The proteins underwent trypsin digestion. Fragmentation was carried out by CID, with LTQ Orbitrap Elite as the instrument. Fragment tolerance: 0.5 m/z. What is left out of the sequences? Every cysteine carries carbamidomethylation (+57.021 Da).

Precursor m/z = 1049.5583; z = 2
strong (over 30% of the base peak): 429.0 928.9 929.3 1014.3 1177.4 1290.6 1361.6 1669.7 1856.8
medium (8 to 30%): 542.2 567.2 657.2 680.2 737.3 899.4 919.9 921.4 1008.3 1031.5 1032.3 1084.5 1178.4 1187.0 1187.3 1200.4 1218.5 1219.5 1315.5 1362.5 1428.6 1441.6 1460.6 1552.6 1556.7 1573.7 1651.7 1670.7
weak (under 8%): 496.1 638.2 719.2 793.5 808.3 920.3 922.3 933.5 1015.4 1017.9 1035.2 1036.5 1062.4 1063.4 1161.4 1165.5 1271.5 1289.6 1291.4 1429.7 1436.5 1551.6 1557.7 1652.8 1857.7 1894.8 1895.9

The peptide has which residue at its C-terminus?
Lysine (K)

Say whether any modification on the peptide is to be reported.
No reportable modification.

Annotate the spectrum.
ion	m/z
y4	429.0
y5 +L	542.2
y6 +D	657.2
y8 +EL	899.4
y9 +D	1014.3
y10 +Y	1177.4
y11 +I	1290.6
y12 +A	1361.6
y13 +V	1460.6
y14 +L	1573.7
y17 +PAD	1856.8
y17++	928.9
b6	638.2
b7 +V	737.3
b8 +A	808.3
b9 +I	921.4
b10 +Y	1084.5
b13 +DEL	1441.6
b14 +D	1556.7
b15 +L	1669.7
b17 +PQ	1894.8
y17-H2O++	919.9
b7-H2O	719.2
b15-H2O	1651.7
b9 13C	922.3
y9 13C	1015.4
y10 13C	1178.4
y11 13C	1291.4
y12 13C	1362.5
b14 13C	1557.7
y17 13C	1857.7
b17 13C	1895.9

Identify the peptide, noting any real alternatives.
  LQPADLVAIYDELDLPQGK: confident

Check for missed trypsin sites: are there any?
No.

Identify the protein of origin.
Peptidyl-tRNA hydrolase (pth, A0A179BS11, Rhizobium leguminosarum), residues 81 to 99; the same sequence is also encoded elsewhere (other genes: 1).